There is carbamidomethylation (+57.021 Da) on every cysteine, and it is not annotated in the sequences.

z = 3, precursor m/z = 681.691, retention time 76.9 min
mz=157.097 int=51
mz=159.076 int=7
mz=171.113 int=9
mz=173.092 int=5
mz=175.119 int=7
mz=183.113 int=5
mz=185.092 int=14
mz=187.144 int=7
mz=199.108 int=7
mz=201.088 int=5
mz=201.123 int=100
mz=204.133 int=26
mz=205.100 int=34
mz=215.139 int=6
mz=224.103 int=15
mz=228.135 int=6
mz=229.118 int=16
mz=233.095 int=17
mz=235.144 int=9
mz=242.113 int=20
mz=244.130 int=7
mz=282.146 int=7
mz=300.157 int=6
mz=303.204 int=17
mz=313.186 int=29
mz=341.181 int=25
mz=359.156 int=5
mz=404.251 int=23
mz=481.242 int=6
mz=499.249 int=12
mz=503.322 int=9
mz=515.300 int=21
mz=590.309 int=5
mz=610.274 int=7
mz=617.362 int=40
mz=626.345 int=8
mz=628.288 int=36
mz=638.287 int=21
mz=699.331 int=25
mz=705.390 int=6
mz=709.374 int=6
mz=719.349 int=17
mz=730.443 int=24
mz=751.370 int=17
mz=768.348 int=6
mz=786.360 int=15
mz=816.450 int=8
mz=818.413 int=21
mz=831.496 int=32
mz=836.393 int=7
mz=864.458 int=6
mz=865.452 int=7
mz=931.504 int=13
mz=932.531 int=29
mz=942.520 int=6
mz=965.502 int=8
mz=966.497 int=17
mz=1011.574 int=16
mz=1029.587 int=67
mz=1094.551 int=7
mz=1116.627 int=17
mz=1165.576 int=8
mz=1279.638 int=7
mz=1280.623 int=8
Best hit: DLPSGVSAEASPTTINVTVGK (high, 99%)
Modifications: none
Formula: C87H147N23O33
Monoisotopic mass: 2042.0532 Da
Matched intensity: 62%
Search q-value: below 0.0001
Protein match: YbbR-like domain-containing protein (IGS65_001510, A0AAX1K364)
Order taken from the database: D1-L2, P3-A10, G20-K21
Annotation: y2 = 204.133 | y3 = 303.204 | y4 = 404.251 | y5 = 503.322 | y6 = 617.362 | y7 = 730.443 | y8 = 831.496 | y9 = 932.531 | y10 = 1029.587 | y10 2+ = 515.300 | y11 = 1116.627 | b2 = 229.118 | y10-H2O = 1011.574 | a2 = 201.123 | int(GV) = 157.097 | int(SA) = 159.076 | int(PT-CO) = 171.113 | int(AE-CO) = 173.092 | int(PS) = 185.092 | int(TI-CO) = 187.144 | int(PT) = 199.108 | int(AE) = 201.088 | int(TI) = 215.139 | int(PSG-H2O) = 224.103 | int(IN) = 228.135 | int(PSG) = 242.113 | int(SGV) = 244.130 | int(PTT-H2O) = 282.146 | int(PTT) = 300.157 | int(PSGV) = 341.181 | int(SAEA) = 359.156 | int(PSGVSA) = 499.249
Probably co-isolated: TMATIDKNAQTLLNEYGR (3+), giving y1 = 175.119 | b2 = 233.095 | y5 = 638.287 | y6 = 751.370 | y7 = 864.458 | y8 = 965.502

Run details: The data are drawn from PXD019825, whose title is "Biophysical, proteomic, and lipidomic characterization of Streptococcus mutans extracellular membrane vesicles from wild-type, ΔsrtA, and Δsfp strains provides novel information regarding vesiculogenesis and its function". The specimen is from Streptococcus mutans serotype C. Sample details: material: cytoplasmic membrane; medium: Terleckyj defined medium; genotype: srtA deletion. Protein cleavage by trypsin. For these measurements the instrument was Q Exactive HF.